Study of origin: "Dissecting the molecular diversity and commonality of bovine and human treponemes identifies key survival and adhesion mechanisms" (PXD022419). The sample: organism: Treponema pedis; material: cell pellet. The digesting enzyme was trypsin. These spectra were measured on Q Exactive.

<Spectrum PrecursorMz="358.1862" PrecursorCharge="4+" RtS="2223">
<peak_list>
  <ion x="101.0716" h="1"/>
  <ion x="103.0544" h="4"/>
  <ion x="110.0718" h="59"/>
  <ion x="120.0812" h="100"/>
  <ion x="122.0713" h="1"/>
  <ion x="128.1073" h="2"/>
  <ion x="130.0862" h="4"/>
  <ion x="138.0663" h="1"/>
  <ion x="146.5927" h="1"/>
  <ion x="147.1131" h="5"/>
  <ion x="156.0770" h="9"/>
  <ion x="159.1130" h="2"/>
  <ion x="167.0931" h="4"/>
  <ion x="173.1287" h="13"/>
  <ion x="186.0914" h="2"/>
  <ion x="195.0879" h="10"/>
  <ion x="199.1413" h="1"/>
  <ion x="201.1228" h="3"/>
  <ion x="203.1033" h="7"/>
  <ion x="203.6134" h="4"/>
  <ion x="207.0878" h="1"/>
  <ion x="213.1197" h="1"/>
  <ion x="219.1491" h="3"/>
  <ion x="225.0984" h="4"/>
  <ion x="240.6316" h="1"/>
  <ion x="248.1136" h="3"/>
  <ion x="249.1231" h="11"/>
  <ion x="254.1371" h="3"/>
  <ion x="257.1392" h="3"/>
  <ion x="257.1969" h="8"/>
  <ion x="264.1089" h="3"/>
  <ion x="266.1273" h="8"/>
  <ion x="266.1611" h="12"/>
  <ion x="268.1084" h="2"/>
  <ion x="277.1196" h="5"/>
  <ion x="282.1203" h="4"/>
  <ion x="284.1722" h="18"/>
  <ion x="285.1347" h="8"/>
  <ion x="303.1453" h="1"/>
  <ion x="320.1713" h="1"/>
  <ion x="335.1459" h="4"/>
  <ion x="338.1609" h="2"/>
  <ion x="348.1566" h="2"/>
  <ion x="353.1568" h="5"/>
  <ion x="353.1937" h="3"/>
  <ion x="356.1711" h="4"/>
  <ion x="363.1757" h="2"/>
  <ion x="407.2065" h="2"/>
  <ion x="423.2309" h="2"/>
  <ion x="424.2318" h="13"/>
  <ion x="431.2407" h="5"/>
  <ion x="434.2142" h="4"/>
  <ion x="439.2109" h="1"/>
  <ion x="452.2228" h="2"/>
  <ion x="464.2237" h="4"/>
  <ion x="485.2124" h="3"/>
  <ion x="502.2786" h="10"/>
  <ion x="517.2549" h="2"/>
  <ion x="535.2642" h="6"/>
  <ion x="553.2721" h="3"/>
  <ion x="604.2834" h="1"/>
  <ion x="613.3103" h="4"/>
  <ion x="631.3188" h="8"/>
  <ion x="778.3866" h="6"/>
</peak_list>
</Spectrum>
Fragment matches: 101.07 -> a2, 110.07 -> immonium H, 120.08 -> immonium F, 130.09 -> y1-NH3, 147.11 -> y1, 167.09 -> internal-GH-CO, 173.13 -> internal-VT-CO, 195.09 -> internal-GH, 201.12 -> internal-VT, 207.09 -> internal-HS-H2O, 225.10 -> internal-HS, 248.11 -> b3-H2O, 249.12 -> internal-FE-CO, 257.14 -> internal-FH-CO, 264.11 -> internal-GHS-H2O, 266.13 -> b3, 266.16 -> y2-H2O, 277.12 -> internal-FE, 282.12 -> internal-GHS, 284.17 -> y2, 285.13 -> internal-FH, 335.15 -> b4-H2O, 348.16 -> internal-FEA, 353.16 -> b4, 356.17 -> internal-AFH, 424.23 -> a5, 431.24 -> y3, 434.21 -> b5-H2O, 452.22 -> b5, 485.21 -> internal-EAFH, 502.28 -> y4, 535.26 -> b6-H2O, 553.27 -> b6, 613.31 -> y5-H2O, 631.32 -> y5, 778.39 -> y6
Potential peptides:
  AGHSVTVFEAFHK (very high)
PTMs: none | Formula: C66H96N18O18 | Theoretical neutral mass: 1428.7150 Da | Mass error: +0.5 ppm | Explained intensity: 83% | Bond coverage: 10 of 12 | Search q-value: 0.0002 | Measured neutral mass: 1428.716 Da